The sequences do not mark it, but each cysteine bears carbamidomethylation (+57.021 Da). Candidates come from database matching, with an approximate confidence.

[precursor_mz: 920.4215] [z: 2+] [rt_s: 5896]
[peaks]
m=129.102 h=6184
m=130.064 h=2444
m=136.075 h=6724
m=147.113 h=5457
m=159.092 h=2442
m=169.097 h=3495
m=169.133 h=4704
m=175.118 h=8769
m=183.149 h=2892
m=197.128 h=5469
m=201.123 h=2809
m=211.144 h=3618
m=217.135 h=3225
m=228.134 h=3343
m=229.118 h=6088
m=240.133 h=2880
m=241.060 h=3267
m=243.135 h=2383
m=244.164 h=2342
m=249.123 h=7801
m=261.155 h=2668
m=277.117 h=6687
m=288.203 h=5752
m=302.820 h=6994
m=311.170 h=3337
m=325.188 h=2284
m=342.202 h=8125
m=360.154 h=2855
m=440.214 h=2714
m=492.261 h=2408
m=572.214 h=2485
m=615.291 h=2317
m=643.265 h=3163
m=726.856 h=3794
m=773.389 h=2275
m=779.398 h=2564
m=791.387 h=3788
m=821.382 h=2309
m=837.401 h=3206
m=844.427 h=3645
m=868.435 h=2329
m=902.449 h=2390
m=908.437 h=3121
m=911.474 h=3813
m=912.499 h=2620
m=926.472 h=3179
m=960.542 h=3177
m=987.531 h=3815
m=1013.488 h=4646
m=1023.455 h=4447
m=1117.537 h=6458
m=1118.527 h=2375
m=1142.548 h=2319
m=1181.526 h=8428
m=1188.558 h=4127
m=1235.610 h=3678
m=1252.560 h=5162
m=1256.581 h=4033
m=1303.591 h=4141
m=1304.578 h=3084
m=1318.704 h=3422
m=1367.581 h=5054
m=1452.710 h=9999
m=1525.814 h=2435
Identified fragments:
175.118 y1+
492.261 y4+
837.401 y7+
908.437 y8+
1023.455 y9+
1181.526 y11+
1252.560 y12+
1367.581 y13+
229.118 b2+
342.202 b3+
1188.558 y12-CH4SO+
1303.591 y13-CH4SO+
201.123 a2+
Putative peptide: LDLMDAGTDAMDVLM(ox)GR
Confidence: 90%
Runners-up: LDLMDAGTDAM(ox)DVLMGR (5%)
PTMs: oxidation on M15; Chemical formula: C74H126N20O28S3; Calculated mass: 1838.8213 Da; Bonds covered: 10 of 16; Neutral mass: 1838.828 Da; Order taken from the database: L1-D2, G7-T8, M11-V13, L14-G16

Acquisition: Origin (species): Mus musculus. Experimental condition: strain: C57BL/6; material: jejunum enterocytes. Digestion of the proteins employed trypsin. The technique used to fragment the peptides was HCD.